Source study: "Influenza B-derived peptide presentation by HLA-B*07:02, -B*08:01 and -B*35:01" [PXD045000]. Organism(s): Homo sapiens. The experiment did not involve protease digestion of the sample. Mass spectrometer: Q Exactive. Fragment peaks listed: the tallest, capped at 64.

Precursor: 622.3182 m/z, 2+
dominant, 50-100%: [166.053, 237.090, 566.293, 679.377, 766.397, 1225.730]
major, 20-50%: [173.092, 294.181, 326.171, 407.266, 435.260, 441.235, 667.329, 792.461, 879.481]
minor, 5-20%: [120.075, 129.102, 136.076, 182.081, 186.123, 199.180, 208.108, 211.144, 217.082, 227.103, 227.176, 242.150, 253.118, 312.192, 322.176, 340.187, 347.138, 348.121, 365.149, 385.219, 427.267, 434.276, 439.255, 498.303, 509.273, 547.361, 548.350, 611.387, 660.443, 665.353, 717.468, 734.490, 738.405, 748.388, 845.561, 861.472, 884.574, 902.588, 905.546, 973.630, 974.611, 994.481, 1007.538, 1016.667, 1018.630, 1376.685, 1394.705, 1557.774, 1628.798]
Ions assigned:
mz,ion
166.05,y1 +M[+15.9949]
237.09,y2 +A
365.15,y3 +Q
312.19,b3 +TPL
441.24,b4 +E
667.33,b6 +PE
766.40,b7 +V
879.48,b8 +I
1007.54,b9 +Q
173.09,y2-64
347.14,y3-18
348.12,y3-17
294.18,b3-18
748.39,b7-18
861.47,b8-18
738.41,a7
322.18,internal PLE-18
326.17,internal PEV
340.19,internal PLE
439.26,internal PEVI
665.35,internal PLEPEV
Likeliest peptide: TPLEPEVIQAM[+15.9949]
Confidence: 0.99
Mass error: +4.2 ppm | Protein: Selenocysteine lyase (SCLY, Q96I15) | Position in protein: 40-50 | Species: Homo sapiens | Residues whose order the peaks leave open: T1-L3, P5-E6
Looks chimeric with: QPLLIIGKGAAY (2+), giving y1 182.08, y2 253.12, y5 509.27, y6 566.29, y7 679.38, y8 792.46, y9 905.55, y10 1018.63